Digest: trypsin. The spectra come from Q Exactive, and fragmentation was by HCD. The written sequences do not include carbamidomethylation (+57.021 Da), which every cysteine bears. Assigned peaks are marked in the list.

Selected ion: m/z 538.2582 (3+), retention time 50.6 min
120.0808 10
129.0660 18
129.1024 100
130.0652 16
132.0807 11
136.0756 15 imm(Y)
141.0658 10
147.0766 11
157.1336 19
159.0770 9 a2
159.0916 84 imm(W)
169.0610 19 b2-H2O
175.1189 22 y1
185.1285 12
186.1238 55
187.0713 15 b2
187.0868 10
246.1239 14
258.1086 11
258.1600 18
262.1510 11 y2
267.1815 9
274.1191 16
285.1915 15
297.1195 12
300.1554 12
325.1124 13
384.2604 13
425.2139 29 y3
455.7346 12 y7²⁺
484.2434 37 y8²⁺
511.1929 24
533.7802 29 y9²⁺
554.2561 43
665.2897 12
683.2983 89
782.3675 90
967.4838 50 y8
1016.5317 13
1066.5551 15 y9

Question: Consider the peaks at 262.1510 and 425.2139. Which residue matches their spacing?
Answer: The observed gap, 163.0629, agrees with the residue mass of tyrosine (Y), 163.0633.

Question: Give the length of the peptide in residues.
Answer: 14 amino acid residues.

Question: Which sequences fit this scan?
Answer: EGSSWVGEVEKYSR
Chance of being right: 95%
Alternative assignments: none

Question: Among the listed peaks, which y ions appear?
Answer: y1, y2, y3, y7, y8 and y9.

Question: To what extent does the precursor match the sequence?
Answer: Calculated m/z 538.2582 implies an error of -0.1 ppm.

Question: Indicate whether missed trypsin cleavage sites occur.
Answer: The missed-cleavage count is 1, with no cut after K11.

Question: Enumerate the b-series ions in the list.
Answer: b2.